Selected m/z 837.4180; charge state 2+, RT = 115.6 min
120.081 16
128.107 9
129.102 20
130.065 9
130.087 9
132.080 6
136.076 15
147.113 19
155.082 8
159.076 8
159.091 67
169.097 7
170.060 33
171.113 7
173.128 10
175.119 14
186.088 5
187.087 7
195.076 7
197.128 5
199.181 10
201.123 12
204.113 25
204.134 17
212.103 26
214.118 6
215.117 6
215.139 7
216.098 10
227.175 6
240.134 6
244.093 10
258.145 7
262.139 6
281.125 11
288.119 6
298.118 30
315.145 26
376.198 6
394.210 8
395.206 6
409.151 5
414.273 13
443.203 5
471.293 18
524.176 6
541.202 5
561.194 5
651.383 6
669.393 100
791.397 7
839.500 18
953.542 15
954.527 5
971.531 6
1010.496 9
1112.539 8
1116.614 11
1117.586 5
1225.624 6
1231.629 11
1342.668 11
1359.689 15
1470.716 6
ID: WQQDYNGLPTGPLGK (0.99)
PTMs: none
Formula: C76H112N20O23
Precursor error: +0.3 ppm
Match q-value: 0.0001
Protein: Distal membrane arm assembly component 2 like (DMAC2L, H0ZSH6)
Precursor neutral mass: 1672.821 Da
Order taken from the database: W1-Q2, G7-L8, P9-T10, P12-L13
Ion assignments: 129.102 [y1-H2O+] | 130.087 [y1-NH3+] | 136.076 [imm(Y)] | 147.113 [y1+] | 155.082 [internal GP] | 159.076 [internal TG] | 159.091 [imm(W)] | 171.113 [internal GL] | 204.134 [y2+] | 216.098 [internal QD-CO] | 244.093 [internal QD] | 298.118 [b2-NH3+] | 315.145 [b2+] | 414.273 [y4+] | 443.203 [b3+] | 471.293 [y5+] | 541.202 [b4-NH3+] | 651.383 [y7-H2O+] | 669.393 [y7+] | 839.500 [y9+] | 953.542 [y10+] | 1116.614 [y11+] | 1231.629 [y12+] | 1342.668 [y13-NH3+] | 1359.689 [y13+]

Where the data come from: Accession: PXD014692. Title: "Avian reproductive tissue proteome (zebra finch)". Source species: Taeniopygia guttata. Sample details: run type: fraction series; extract: RIPA buffer protein extract, SDS-PAGE in-gel tryptic digest. The protease used was trypsin. Acquired on Q Exactive with HCD.